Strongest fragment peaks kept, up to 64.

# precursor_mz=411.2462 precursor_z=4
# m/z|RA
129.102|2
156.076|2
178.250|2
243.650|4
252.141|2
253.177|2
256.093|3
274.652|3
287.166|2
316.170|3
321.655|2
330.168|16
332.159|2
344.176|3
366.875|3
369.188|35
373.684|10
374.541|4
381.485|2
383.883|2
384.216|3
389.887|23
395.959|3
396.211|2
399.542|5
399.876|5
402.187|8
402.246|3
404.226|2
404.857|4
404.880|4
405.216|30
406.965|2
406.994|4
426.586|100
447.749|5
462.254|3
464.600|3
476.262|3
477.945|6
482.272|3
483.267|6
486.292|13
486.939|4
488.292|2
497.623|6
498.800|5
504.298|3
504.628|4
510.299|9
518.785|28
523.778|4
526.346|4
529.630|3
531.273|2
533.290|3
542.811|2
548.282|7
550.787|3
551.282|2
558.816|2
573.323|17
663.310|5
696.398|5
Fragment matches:
  406.994 p-NH3(4+)
  462.254 y4
  498.800 b8(2+)
  504.298 b13(3+)
  504.628 b13(3+) iso1
  526.346 b4
  533.290 y5
  558.816 y10(2+)
Sequence: RLQKQVDKLASDKL (0.65)
Neutral mass: 1640.956 Da

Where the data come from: Species sampled: Chlamydomonas reinhardtii. Experimental condition: run type: fraction series; strain: UTEX 90; material: whole-cell native extract; treatment: DSSO crosslinking (0.5 mM, 1 hour); extract: size exclusion chromatography fraction of native extract; fraction: SEC fraction 16. Proteins were subjected to digestion with chymotrypsin. Acquisition: CID on Orbitrap Fusion Lumos.